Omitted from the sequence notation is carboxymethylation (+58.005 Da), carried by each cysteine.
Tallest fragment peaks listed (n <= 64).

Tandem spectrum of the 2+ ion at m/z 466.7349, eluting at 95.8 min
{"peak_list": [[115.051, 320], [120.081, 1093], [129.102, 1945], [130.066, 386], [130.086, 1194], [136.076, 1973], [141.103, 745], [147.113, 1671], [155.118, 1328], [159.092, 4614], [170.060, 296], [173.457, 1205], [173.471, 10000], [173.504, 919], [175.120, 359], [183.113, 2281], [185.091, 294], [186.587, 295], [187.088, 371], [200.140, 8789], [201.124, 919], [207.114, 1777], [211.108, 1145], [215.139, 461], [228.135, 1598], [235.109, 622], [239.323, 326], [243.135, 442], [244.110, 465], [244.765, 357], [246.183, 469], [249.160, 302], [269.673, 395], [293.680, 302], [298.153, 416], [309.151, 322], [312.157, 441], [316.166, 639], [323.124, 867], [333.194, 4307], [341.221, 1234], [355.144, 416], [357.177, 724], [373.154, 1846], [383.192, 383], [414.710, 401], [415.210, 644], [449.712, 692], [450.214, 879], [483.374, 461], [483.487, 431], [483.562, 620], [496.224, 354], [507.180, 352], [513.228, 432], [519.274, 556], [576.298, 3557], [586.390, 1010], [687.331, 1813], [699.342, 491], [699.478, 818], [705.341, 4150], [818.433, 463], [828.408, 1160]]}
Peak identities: y(1) +K 147.113; y(2) +W 333.194; y(3) +W 519.274; y(4) +G 576.298; y(5) +E 705.341; y(6) +L 818.433; b(2) +NL 228.135; b(3) +E 357.177; y(1)-H2O 129.102; y(1)-NH3 130.086; y(2)-NH3 316.166; y(5)-H2O 687.331; b(2)-NH3 211.108; a(2) 200.140; LE-CO internal 215.139; LE internal 243.135; GW internal 244.110; EGW-H2O internal 355.144; EGW internal 373.154; imm(W) 159.092
Proposed peptides:
1) NLEGWWK (prob. 99%)
Modified residues: none
Chemical formula: C45H61N11O11
Calculated mass: 931.4552 Da
Explained intensity: 51%
Backbone bonds with an ion: 6 of 6
Species: Homo sapiens
Precursor neutral mass: 931.455 Da

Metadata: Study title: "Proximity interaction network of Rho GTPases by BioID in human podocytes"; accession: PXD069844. The sample comes from Homo sapiens. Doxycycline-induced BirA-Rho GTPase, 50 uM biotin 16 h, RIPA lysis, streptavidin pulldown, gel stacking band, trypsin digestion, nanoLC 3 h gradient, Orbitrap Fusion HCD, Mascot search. Conditions of this sample: material: immortalized podocytes, streptavidin pulldown; treatment: BioID bait Rac1; genotype: nucleotide-free mutant. Digestion enzyme: trypsin. Which instrument? Orbitrap Fusion.